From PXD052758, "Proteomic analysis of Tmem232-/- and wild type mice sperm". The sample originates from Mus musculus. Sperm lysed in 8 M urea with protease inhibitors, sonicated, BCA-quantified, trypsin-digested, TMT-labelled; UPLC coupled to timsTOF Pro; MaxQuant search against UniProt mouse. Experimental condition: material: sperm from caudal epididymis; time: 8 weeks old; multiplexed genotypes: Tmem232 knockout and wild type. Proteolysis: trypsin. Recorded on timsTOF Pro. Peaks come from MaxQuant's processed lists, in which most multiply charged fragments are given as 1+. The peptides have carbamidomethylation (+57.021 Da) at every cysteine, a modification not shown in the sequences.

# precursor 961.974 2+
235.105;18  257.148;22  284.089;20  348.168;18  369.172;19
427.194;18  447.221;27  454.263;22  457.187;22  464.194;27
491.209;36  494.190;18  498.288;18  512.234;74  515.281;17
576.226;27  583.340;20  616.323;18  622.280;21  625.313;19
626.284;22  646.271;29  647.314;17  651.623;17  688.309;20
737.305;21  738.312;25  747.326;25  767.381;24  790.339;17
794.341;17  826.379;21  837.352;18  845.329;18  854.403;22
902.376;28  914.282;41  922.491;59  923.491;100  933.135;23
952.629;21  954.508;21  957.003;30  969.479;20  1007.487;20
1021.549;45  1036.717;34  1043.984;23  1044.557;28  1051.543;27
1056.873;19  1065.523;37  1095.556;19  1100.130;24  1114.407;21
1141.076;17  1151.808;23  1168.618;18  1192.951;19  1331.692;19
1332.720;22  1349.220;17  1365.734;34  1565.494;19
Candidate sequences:
* EVFDTYFVPISISYDK - 0.90
Monoisotopic mass: 1921.9349 Da
Cleavages seen: 7 of 15
Protein match: Dihydroxyacetone phosphate acyltransferase (Gnpat, P98192)
Protein's organism: Mus musculus
Observed mass: 1921.933 Da
Order not fixed by the main ion series: E1-D4, P9-S11, S13-K16
Assigned peaks:
235.105;18 [?]  257.148;22 [?]  284.089;20 [?]  348.168;18 [?]  369.172;19 [?]
427.194;18 [?]  447.221;27 [?]  454.263;22 [?]  457.187;22 [?]  464.194;27 [?]
491.209;36 [b4]  494.190;18 [?]  498.288;18 [?]  512.234;74 [y4]  515.281;17 [?]
576.226;27 [?]  583.340;20 [?]  616.323;18 [?]  622.280;21 [?]  625.313;19 [y5]
626.284;22 [?]  646.271;29 [?]  647.314;17 [?]  651.623;17 [?]  688.309;20 [?]
737.305;21 [b6-H2O]  738.312;25 [?]  747.326;25 [?]  767.381;24 [?]  790.339;17 [?]
794.341;17 [?]  826.379;21 [?]  837.352;18 [?]  845.329;18 [?]  854.403;22 [?]
902.376;28 [b7]  914.282;41 [?]  922.491;59 [y8]  923.491;100 [?]  933.135;23 [?]
952.629;21 [?]  954.508;21 [?]  957.003;30 [?]  969.479;20 [?]  1007.487;20 [?]
1021.549;45 [y9]  1036.717;34 [?]  1043.984;23 [?]  1044.557;28 [?]  1051.543;27 [?]
1056.873;19 [?]  1065.523;37 [?]  1095.556;19 [?]  1100.130;24 [?]  1114.407;21 [?]
1141.076;17 [?]  1151.808;23 [?]  1168.618;18 [y10]  1192.951;19 [?]  1331.692;19 [y11]
1332.720;22 [?]  1349.220;17 [?]  1365.734;34 [?]  1565.494;19 [?]